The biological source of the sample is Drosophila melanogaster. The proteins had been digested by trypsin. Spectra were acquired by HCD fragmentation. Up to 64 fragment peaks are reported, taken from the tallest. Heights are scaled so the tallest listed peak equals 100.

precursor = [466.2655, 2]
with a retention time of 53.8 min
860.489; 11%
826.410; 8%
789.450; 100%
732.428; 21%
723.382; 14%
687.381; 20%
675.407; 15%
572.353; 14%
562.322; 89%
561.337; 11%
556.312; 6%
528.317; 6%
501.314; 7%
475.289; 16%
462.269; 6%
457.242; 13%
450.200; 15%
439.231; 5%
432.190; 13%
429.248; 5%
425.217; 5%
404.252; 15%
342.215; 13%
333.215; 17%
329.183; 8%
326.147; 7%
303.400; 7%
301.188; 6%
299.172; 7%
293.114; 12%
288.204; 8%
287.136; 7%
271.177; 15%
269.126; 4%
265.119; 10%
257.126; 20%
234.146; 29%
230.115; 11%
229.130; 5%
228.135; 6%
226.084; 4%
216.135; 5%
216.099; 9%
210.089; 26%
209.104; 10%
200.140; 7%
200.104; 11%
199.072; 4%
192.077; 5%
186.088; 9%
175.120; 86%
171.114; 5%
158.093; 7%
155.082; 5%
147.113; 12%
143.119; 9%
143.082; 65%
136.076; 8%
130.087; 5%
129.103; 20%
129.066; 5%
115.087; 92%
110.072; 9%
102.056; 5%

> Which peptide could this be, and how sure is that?
  AAGGISAAVSK - secure

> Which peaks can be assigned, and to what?
147.113 y1, 234.146 y2, 333.215 y3, 404.252 y4, 475.289 y5, 562.322 y6, 675.407 y7, 732.428 y8, 789.450 y9, 860.489 y10, 143.082 b2, 200.104 b3, 257.126 b4, 457.242 b6, 129.103 y1-H2O, 130.087 y1-NH3, 216.135 y2-H2O, 439.231 b6-H2O, 115.087 a2, 229.130 a4, 429.248 a6, 129.066 AG internal, 143.119 GI-CO internal, 171.114 GI internal, 186.088 AGG internal, 228.135 GGI internal, 230.115 SAA internal, 299.172 AGGI internal, 329.183 GISA internal

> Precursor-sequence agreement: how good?
The theoretical value, m/z 466.2640, yields a relative error of +3.2 ppm.

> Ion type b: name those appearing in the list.
b2, b3, b4 and b6.

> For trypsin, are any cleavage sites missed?
None were missed.